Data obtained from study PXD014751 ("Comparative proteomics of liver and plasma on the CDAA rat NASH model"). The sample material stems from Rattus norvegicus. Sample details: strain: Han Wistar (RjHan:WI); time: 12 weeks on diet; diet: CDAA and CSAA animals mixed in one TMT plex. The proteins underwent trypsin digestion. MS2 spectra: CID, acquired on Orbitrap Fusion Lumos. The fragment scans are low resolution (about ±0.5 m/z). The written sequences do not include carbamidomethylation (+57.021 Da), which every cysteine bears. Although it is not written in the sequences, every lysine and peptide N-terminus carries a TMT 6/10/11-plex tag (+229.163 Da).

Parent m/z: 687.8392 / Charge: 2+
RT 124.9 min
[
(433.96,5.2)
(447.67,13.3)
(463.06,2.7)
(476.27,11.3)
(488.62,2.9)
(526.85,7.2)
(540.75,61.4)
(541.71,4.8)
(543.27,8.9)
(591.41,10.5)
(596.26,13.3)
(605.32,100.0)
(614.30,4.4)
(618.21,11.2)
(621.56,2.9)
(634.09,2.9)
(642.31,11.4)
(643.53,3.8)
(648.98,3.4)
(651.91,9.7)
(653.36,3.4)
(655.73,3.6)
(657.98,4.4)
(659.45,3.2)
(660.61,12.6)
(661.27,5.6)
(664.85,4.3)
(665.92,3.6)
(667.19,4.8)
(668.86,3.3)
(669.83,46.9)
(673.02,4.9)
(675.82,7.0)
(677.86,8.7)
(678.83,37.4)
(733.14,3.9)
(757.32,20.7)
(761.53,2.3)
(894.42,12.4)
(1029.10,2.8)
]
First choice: EALVDHGEEF
ID confidence: 99%
Not ruled out: none close
Modified residues: only the fixed ones
Elemental formula: C58[13C]4H92N13[15N]O21
Calculated mass: 1373.6666 Da
Error: -2.0 ppm
Matched intensity: 61%
Bonds covered: 7 of 9
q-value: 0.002
Protein's organism: Rattus norvegicus
Peaks accounted for: 447.67 [b(6)^2], 463.06 [y(4)-H2O], 476.27 [b(7)^2], 540.75 [b(8)^2], 543.27 [b(3)], 605.32 [b(9)^2], 614.30 [a(4)], 618.21 [y(5)], 642.31 [b(4)], 678.83 [prec-H2O^2], 733.14 [y(6)], 757.32 [b(5)], 894.42 [b(6)]